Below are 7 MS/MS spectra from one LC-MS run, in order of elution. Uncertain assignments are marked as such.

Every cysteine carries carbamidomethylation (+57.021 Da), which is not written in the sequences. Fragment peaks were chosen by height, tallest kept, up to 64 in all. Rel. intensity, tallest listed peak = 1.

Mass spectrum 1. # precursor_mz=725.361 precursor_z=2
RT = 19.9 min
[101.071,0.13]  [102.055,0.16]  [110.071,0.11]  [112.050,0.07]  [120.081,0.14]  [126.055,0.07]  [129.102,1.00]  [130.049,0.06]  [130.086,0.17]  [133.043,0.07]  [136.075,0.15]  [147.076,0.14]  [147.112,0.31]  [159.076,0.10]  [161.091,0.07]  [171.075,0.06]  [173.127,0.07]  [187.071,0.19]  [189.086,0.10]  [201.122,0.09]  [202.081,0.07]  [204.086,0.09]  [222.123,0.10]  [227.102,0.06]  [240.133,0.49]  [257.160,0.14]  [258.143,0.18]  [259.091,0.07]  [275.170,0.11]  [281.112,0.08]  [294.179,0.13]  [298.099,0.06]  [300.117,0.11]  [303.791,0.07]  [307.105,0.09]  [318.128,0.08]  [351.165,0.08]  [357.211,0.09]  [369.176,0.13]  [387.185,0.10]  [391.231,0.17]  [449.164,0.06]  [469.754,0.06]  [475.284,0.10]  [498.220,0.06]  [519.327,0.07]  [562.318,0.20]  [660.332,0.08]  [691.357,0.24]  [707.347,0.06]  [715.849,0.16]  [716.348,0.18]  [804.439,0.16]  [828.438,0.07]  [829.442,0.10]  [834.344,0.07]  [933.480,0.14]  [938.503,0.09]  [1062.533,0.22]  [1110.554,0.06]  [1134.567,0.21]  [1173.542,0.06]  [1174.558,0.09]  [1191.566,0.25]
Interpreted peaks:
147.112 → y1 +K
275.170 → y2 +Q
475.284 → y4 +SL
562.318 → y5 +S
691.357 → y6 +E
804.439 → y7 +L
933.480 → y8 +E
1062.533 → y9 +E
1191.566 → y10 +E
660.332 → y11(2+) +K
258.143 → b2 +EK
387.185 → b3 +E
129.102 → y1-18
130.086 → y1-17
257.160 → y2-18
1173.542 → y10-18
240.133 → b2-18
369.176 → b3-18
498.220 → b4-18
102.055 → a1
715.849 → prec-18(2+)
716.348 → prec-17(2+)
173.127 → int SL-28
201.122 → int SL
259.091 → int EE
101.071 → imm(Q)
Sequence: EKEEELESSLQK with an M+1 precursor (prob. 0.99)
Monoisotopic mass: 1447.7042 Da
Bond coverage: 10 of 11

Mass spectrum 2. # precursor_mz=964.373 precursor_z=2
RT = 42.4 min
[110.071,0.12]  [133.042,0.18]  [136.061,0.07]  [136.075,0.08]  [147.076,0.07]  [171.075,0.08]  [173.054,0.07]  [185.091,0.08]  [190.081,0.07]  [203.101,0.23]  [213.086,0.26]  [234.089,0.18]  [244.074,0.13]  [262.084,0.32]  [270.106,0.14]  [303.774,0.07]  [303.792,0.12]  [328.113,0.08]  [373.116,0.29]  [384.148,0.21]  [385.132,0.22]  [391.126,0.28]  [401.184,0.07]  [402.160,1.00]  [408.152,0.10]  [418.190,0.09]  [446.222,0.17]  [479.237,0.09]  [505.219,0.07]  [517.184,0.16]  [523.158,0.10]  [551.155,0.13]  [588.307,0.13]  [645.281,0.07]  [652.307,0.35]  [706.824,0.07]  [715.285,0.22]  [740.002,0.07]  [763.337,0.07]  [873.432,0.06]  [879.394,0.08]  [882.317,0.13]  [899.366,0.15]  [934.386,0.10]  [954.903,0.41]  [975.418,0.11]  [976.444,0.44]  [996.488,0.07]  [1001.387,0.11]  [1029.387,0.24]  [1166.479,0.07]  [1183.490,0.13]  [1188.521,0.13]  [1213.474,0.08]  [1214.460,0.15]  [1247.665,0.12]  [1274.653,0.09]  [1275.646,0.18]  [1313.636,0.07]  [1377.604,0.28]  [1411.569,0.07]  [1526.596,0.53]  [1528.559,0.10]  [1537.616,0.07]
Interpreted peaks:
190.081 → y2 +GN
402.160 → y4 +PD
517.184 → y5 +D
715.285 → y7 +PT
899.366 → y9 +PS
1183.490 → y11 +HF
1377.604 → y13 +PP
1537.616 → y14 +C
262.084 → b2 +CT
391.126 → b3 +E
551.155 → b4 +C
882.317 → b7 +PPH
1029.387 → b8 +F
1213.474 → b10 +PS
1411.569 → b12 +PT
1526.596 → b13 +D
173.054 → y2-17
384.148 → y4-18
385.132 → y4-17
1166.479 → y11-17
244.074 → b2-18
373.116 → b3-18
133.042 → a1
234.089 → a2
523.158 → a4
1001.387 → a8
185.091 → int PS
213.086 → int DP
270.106 → int PDG
328.113 → int DPD
479.237 → int PPHF
110.071 → imm(H)
Sequence: CTECPPHFPSPTDPDGN (prob. 0.90)
Monoisotopic mass: 1926.7513 Da
Bond coverage: 10 of 16
Peptide ends: one end was not made by the enzyme

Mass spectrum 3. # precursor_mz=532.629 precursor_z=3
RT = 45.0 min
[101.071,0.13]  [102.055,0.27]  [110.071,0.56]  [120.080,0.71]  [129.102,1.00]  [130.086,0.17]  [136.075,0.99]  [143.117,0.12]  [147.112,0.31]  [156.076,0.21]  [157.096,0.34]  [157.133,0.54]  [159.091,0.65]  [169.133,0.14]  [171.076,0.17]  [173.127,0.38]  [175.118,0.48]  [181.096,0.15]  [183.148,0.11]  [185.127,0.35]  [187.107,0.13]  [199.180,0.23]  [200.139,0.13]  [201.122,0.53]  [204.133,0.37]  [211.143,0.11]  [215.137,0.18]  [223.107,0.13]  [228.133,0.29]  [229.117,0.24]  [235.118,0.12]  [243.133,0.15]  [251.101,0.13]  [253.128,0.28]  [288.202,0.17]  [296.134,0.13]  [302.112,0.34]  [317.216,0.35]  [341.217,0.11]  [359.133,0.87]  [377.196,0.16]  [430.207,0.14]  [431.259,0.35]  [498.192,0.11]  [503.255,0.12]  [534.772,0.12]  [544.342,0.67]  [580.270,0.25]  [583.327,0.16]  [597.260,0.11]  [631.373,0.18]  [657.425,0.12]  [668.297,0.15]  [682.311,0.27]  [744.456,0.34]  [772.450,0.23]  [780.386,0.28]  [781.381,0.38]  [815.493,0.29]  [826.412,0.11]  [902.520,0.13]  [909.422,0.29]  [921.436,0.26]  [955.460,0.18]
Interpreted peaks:
147.112 → y1 +K
204.133 → y2 +G
317.216 → y3 +L
431.259 → y4 +N
544.342 → y5 +I
657.425 → y6 +I
744.456 → y7 +S
815.493 → y8 +A
185.127 → b2 +LA
682.311 → b7
781.381 → b8 +V
129.102 → y1-18
130.086 → y1-17
187.107 → y2-17
921.436 → b10-18
157.133 → a2
296.134 → int SAH
341.217 → int IIN
110.071 → imm(H)
Sequence: LASAHSDVASIINLGK (prob. 0.99)
Monoisotopic mass: 1594.8679 Da
Bond coverage: 10 of 15
Peptide ends: one end was not made by the enzyme

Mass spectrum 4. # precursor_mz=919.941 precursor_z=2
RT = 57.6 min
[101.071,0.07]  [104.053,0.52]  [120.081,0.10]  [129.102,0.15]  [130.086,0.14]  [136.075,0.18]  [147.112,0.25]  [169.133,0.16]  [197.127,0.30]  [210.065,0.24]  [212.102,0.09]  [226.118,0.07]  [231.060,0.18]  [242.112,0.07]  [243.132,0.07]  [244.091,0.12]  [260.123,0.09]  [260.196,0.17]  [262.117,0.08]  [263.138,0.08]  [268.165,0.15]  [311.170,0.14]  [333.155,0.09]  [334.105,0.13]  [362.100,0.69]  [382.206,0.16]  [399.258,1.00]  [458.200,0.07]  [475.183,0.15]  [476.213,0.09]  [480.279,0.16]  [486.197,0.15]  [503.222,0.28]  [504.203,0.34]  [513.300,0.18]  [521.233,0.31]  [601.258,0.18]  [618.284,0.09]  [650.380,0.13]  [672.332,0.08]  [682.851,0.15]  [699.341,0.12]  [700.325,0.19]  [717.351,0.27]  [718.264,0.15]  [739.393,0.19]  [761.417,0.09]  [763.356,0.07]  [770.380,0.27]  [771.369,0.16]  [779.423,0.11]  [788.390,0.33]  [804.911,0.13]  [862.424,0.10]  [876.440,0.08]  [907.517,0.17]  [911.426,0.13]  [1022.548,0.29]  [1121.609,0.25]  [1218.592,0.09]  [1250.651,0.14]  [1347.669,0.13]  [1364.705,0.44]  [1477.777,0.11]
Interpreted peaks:
147.112 → y1 +K
260.196 → y2 +I
480.279 → y4 +GY
650.380 → y6 +GL
779.423 → y7 +E
907.517 → y8 +K
1022.548 → y9 +D
1121.609 → y10 +V
1250.651 → y11 +E
1364.705 → y12 +N
682.851 → y12(2+)
1477.777 → y13 +I
739.393 → y13(2+)
804.911 → y14(2+) +M
862.424 → y15(2+) +D
231.060 → b2 +DD
362.100 → b3 +M
475.183 → b4 +I
718.264 → b6 +NE
129.102 → y1-18
130.086 → y1-17
761.417 → y7-18
1347.669 → y12-17
334.105 → a3
911.426 → prec-17(2+)
244.091 → int NE
104.053 → imm(M)
136.075 → imm(Y)
Sequence: DDMINEVDKEGLGYIK (prob. 0.99)
Monoisotopic mass: 1837.8768 Da
Bond coverage: 13 of 15
Peptide ends: one end was not made by the enzyme

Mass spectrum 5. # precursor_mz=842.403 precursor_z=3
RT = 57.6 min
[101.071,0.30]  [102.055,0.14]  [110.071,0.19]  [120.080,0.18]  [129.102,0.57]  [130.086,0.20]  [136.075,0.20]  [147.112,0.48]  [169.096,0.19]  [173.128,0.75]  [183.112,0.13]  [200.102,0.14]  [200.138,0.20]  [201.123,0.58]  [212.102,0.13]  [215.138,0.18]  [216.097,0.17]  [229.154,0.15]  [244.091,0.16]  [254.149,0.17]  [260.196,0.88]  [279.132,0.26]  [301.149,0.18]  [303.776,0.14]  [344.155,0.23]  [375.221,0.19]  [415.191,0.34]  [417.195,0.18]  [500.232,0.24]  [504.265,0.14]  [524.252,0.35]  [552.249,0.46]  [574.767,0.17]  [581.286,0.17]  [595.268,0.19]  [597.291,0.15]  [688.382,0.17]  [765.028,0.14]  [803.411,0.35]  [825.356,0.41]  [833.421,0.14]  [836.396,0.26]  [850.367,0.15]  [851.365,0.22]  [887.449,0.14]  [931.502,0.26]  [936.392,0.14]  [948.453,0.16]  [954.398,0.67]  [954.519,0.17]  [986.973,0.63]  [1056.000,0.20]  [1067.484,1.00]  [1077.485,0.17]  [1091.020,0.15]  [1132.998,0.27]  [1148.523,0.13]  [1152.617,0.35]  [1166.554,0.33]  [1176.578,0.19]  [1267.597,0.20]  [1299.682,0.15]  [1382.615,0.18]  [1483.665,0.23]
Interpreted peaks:
147.112 → y1 +K
260.196 → y2 +L
375.221 → y3 +D
504.265 → y4 +E
688.382 → y6 +AI
803.411 → y7 +D
931.502 → y8 +K
1176.578 → y10 +NM
986.973 → y18(2+)
1091.020 → y20(2+) +AH
216.097 → b2 +NT
344.155 → b3 +Q
415.191 → b4 +A
552.249 → b5 +H
833.421 → b8 +PAI
948.453 → b9 +D
1077.485 → b10 +E
1148.523 → b11 +A
574.767 → b11(2+)
1132.998 → b21(2+)
129.102 → y1-18
130.086 → y1-17
524.252 → a5
836.396 → prec-17(3+)
301.149 → int TQA
101.071 → imm(Q)
102.055 → imm(E)
110.071 → imm(H)
Sequence: NTQAHPAIDEAAENMKDAIEDLK with an M+1 precursor (prob. 0.99)
Monoisotopic mass: 2523.1911 Da
Bond coverage: 16 of 22

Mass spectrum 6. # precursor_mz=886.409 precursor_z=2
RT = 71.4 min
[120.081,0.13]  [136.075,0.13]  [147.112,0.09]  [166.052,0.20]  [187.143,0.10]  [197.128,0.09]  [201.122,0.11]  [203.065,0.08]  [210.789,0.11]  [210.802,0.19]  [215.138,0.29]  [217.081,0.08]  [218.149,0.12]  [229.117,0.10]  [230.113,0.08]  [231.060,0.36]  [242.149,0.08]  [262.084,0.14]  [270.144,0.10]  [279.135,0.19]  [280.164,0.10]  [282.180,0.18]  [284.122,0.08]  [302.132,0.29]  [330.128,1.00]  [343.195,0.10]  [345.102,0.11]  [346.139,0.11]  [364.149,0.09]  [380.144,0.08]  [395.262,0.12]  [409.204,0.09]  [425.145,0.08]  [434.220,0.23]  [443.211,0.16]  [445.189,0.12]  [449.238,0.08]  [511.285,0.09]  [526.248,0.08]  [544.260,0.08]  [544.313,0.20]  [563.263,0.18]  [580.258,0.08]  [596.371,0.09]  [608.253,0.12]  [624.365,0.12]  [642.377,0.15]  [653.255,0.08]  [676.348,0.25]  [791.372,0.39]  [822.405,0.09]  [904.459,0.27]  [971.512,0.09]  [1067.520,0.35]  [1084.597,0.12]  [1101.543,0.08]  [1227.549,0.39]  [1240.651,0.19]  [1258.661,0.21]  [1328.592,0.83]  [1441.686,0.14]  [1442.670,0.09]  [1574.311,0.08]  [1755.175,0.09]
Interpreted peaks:
147.112 → y1 +K
218.149 → y2 +A
434.220 → y4 +SE
563.263 → y5 +E
676.348 → y6 +L
791.372 → y7 +D
904.459 → y8 +L
1067.520 → y9 +Y
1227.549 → y10 +C
1328.592 → y11 +T
1441.686 → y12 +I
231.060 → b2 +DD
330.128 → b3 +V
443.211 → b4 +I
544.260 → b5 +T
201.122 → y2-17
526.248 → b5-18
203.065 → a2
302.132 → a3
187.143 → int IT-28
197.128 → int IT-18
215.138 → int IT
217.081 → int ES
229.117 → int LD
262.084 → int TC
425.145 → int TCY
445.189 → int DLES
136.075 → imm(Y)
Sequence: DDVITCYLDLESEAK with an M+1 precursor (prob. 0.99)
Monoisotopic mass: 1769.8029 Da
Bond coverage: 12 of 14

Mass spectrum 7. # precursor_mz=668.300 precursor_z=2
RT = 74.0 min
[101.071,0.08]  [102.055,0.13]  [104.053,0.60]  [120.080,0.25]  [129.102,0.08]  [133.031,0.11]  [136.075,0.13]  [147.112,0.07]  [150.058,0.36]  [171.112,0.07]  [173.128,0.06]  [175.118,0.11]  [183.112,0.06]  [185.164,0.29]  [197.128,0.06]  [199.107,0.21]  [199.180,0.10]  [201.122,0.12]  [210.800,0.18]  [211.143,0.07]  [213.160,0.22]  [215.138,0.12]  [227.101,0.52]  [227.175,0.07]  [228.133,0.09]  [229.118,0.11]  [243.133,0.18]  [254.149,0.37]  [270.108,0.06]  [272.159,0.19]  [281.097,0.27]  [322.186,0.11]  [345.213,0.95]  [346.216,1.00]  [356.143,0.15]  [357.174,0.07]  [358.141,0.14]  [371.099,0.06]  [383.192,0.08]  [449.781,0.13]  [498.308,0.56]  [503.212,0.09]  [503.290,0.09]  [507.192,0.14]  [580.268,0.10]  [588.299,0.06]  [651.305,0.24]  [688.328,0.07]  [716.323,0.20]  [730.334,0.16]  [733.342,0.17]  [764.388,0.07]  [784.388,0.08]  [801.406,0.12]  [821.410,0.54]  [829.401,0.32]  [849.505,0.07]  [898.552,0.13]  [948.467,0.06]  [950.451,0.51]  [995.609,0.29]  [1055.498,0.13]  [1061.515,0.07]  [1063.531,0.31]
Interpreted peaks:
150.058 → y1 +M
281.097 → y2 +M
507.192 → y4 +PE
211.143 → b2 +LP
730.334 → b6
829.401 → b7 +V
1055.498 → b9 +PE
801.406 → a7
102.055 → imm(E)
104.053 → imm(M)
120.080 → imm(F)
Sequence: LPEEFNVPEMM (prob. 0.80)

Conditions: The sample comes from Actinia fragacea. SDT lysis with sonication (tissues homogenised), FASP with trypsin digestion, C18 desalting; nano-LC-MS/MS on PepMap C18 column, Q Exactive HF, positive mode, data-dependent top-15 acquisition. Conditions of this sample: extract: SDT buffer protein extract, trypsin digest. Enzyme: trypsin. Setup: Q Exactive HF, HCD.